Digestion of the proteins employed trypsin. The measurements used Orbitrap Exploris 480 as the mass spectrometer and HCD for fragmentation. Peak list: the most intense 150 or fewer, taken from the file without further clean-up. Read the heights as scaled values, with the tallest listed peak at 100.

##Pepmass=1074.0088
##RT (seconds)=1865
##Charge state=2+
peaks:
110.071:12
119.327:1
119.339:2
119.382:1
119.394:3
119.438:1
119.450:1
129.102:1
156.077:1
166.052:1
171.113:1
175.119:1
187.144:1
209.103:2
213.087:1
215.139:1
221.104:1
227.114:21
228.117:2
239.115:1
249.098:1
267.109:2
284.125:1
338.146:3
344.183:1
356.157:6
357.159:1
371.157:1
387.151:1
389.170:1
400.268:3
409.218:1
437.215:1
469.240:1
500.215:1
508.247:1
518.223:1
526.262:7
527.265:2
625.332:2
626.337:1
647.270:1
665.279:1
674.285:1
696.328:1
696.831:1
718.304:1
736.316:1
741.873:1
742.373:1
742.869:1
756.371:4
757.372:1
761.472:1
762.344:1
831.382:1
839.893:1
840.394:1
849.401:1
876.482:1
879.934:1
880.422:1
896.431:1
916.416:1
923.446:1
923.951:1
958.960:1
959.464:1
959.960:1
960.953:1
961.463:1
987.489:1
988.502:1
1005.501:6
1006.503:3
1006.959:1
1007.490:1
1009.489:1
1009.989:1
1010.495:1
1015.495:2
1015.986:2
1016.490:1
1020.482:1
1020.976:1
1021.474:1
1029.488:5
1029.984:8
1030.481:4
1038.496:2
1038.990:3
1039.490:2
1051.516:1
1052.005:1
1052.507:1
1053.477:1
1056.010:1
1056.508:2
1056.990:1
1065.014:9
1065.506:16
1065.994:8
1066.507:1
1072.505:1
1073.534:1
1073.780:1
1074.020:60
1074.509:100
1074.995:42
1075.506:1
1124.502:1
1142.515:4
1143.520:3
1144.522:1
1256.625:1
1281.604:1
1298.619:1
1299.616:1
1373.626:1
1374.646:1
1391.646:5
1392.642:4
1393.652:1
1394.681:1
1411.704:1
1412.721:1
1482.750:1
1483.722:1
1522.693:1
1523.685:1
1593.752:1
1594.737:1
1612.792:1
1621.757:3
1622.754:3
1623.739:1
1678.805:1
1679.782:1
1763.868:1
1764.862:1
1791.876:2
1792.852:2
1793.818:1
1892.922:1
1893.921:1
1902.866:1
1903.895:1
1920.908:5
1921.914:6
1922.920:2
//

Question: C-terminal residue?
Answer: A, alanine.

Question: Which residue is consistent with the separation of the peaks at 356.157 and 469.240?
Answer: The separation is 113.083, consistent with leucine or isoleucine (L/I) at residue mass 113.084.

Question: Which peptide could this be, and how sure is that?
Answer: ETASFEALRPSSDMVGLEHA
Estimated confidence: 0.99

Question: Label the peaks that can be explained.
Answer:
227.11: y2 +HA
356.16: y3 +E
469.24: y4 +L
526.26: y5 +G
625.33: y6 +V
756.37: y7 +M
1142.52: y11
1298.62: y12 +R
1411.70: y13 +L
1482.75: y14 +A
741.87: y14²⁺
879.93: y16²⁺ +FE
923.45: y17²⁺ +S
958.96: y18²⁺ +A
1009.49: y19²⁺ +T
389.17: b4
665.28: b6 +FE
736.32: b7 +A
849.40: b8 +L
1005.50: b9 +R
1391.65: b13
696.33: b13²⁺
1522.69: b14 +M
1621.76: b15 +V
839.89: b16²⁺ +G
1791.88: b17 +L
896.43: b17²⁺
1920.91: b18 +E
960.95: b18²⁺
1029.49: b19²⁺ +H
209.10: y2-H2O
338.15: y3-H2O
508.25: y5-H2O
1124.50: y11-H2O
1281.60: y12-NH3
1394.68: y13-NH3
213.09: b2-H2O
284.13: b3-H2O
371.16: b4-H2O
518.22: b5-H2O
647.27: b6-H2O
718.30: b7-H2O
831.38: b8-H2O
987.49: b9-H2O
1373.63: b13-H2O
1903.90: b18-NH3
1020.48: b19-H2O²⁺
1593.75: a15
1763.87: a17
1892.92: a18
1065.01: precursor-H2O²⁺
1065.51: precursor-NH3²⁺
171.11: int(GL)
239.12: int(EH-CO)
249.10: int(EH-H2O)
267.11: int(EH)
387.15: int(PSSD)
437.22: int(GLEH)
110.07: H immonium
228.12: y2 13C
357.16: y3 13C
527.27: y5 13C
626.34: y6 13C
696.83: b13²⁺ 13C
742.37: y14²⁺ 13C
742.87: y14²⁺ 13C2
757.37: y7 13C
840.39: b16²⁺ 13C
923.95: y17²⁺ 13C
959.46: y18²⁺ 13C
959.96: y18²⁺ 13C2
961.46: b18²⁺ 13C
1006.50: b9 13C
1009.99: y19²⁺ 13C
1010.50: y19²⁺ 13C2
1020.98: b19-H2O²⁺ 13C
1021.47: b19-H2O²⁺ 13C2
1029.98: b19²⁺ 13C
1030.48: b19²⁺ 13C2
1143.52: y11 13C
1144.52: y11 13C2
1299.62: y12 13C
1392.64: b13 13C
1393.65: b13 13C2
1523.69: b14 13C
1622.75: b15 13C
1764.86: a17 13C
1893.92: a18 13C
1921.91: b18 13C
1922.92: b18 13C2

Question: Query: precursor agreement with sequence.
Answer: By calculation the m/z is 1074.0073, which means an error of +1.4 ppm.

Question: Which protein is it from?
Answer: 30S ribosomal protein S1 (Amuc_0247, B2UME1), residues 526 to 545.

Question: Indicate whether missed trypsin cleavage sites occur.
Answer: No.

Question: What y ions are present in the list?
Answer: y2, y3, y4, y5, y6, y7, y11, y12, y13, y14, y16, y17, y18 and y19.